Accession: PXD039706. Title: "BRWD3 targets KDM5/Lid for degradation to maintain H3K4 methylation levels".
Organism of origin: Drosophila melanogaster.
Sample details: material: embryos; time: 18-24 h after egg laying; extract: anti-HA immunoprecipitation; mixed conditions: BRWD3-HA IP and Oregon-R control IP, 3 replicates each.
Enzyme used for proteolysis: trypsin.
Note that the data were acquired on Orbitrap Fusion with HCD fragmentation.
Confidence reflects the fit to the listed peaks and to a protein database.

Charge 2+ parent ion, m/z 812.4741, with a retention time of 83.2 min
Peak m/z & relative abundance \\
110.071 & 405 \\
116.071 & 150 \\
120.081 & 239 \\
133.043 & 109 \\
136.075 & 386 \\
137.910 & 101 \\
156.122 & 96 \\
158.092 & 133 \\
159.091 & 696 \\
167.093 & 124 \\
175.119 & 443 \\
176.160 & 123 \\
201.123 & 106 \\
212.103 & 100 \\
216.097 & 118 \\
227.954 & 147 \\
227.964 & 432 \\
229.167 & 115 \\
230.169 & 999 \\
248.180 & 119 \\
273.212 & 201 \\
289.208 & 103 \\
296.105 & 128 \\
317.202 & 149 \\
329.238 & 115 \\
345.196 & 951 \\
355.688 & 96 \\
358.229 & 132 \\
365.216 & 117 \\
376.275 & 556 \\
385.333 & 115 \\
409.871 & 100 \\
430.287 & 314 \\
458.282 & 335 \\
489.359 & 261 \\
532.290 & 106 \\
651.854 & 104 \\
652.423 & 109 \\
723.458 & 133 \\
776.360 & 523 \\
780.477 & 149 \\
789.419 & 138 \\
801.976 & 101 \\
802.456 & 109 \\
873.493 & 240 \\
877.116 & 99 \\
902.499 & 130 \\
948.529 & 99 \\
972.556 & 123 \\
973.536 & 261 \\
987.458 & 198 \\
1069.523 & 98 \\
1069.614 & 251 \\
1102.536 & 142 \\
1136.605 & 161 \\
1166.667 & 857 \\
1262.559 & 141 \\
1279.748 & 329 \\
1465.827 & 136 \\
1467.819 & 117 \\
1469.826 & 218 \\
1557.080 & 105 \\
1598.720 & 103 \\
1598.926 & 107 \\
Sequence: (tmt)-DLPPVAGSIIWAR, probability 99%
Modifications: a TMT 6/10/11-plex tag on the N-terminus; Molecular formula: C73[13C]4H123N18[15N]O19; Precursor mass error: -0.7 ppm; Explained intensity: 44%; Bond coverage: 7 of 12; From protein: Dynein heavy chain, cytoplasmic (Dhc64C, P37276); Taxon: Drosophila melanogaster; Observed mass: 1622.934 Da; Residues whose order the peaks leave open: G7-A12
Peak identities:
y(1)-NH3 158.092
imm(W) 159.091
y(1) 175.119
internal-AGS 216.097
cleaved tag 230.169
a(1) 317.202
b(1) 345.196
internal-PPVA 365.216
a(2) 430.287
b(2) 458.282
y(7) 802.456
y(8) 873.493
b(8)-H2O 948.529
y(9) 972.556
y(10) 1069.614
y(11) 1166.667
y(12) 1279.748